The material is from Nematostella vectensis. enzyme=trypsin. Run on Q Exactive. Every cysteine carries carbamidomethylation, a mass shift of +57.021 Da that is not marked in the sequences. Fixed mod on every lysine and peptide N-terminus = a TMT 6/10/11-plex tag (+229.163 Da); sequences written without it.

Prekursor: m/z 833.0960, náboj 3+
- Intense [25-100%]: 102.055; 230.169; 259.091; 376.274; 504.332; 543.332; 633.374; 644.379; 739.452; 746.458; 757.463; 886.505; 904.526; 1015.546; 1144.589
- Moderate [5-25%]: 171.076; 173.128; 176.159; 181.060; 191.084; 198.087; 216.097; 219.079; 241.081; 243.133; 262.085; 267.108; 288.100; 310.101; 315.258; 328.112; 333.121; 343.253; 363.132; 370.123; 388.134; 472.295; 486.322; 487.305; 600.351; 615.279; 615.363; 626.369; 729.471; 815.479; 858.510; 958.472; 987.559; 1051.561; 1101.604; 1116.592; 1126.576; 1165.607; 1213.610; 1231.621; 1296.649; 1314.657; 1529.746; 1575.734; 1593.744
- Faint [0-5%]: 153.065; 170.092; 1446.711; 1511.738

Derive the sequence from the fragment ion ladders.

Given a precursor m/z of 833.0960 and a charge of 3+, the neutral mass equals 2496.266 Da.

y series, read from the C-terminus, beginning at water plus a proton (19.018):
y1 376.274: +357.256 = K(+229.16)
y2 504.332: +128.058 = Q
y3 633.374: +129.042 = E
y4 746.458: +113.084 = L/I
y6 904.526: +158.068 = a gap consistent with A + S, or G + T
y7 1051.561: +147.035 = M(+15.99)
y8 1165.607: +114.046 = N
What remains between the final y ion and the whole peptide (MH+)? 1331.67 = an unread stretch

b series from the N-terminal end, starting value H+ (1.007):
b1 343.253: +342.246 = L/I with the terminal +229.16
b2 472.295: +129.042 = E
b3 543.332: +71.037 = A
b4 644.379: +101.047 = T
b5 757.463: +113.084 = L/I
b6 886.505: +129.042 = E
b7 1015.546: +129.041 = E
b8 1144.589: +129.043 = E
b9 1231.621: +87.032 = S
b11 1446.711: +215.090 = a gap consistent with N + T, or Q + S
b12 1593.744: +147.033 = M(+15.99)

From b 1231.621, y 1165.607 and the neutral mass: 101.05 = T

Result: LEATLEEESTNM(ox)[158.068 Da]LEQK, incomplete where a mass is shown. L is written for L/I.

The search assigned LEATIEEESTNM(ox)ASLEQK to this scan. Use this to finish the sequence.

AS weighs 158.069, for the gap of 158.068.
The whole peptide comes to 2496.267 Da, against 2496.266 measured.

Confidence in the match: 99%
Explained peaks: 376.274 = y1, 504.332 = y2, 633.374 = y3, 746.458 = y4, 904.526 = y6, 1051.561 = y7, 1165.607 = y8, 343.253 = b1, 472.295 = b2, 543.332 = b3, 644.379 = b4, 757.463 = b5, 886.505 = b6, 1015.546 = b7, 1144.589 = b8, 1231.621 = b9, 1446.711 = b11, 1593.744 = b12, 486.322 = y2-H2O, 487.305 = y2-NH3, 615.363 = y3-H2O, 815.479 = y5-H2O, 987.559 = y7-CH4SO, 1101.604 = y8-CH4SO, 626.369 = b4-H2O, 739.452 = b5-H2O, 1126.576 = b8-H2O, 1213.610 = b9-H2O, 1314.657 = b10-H2O, 1529.746 = b12-CH4SO, 1575.734 = b12-H2O, 315.258 = a1, 729.471 = a5, 858.510 = a6, 1116.592 = a8, 191.084 = internal M(ox)A-CO, 198.087 = internal TN-H2O, 216.097 = internal TN, 219.079 = internal M(ox)A, 241.081 = internal EE-H2O, 243.133 = internal IE, 259.091 = internal EE, 262.085 = internal NM(ox), 333.121 = internal NM(ox)A, 363.132 = internal TNM(ox), 370.123 = internal EEE-H2O, 388.134 = internal EEE, 102.055 = immonium E, 230.169 = tag ion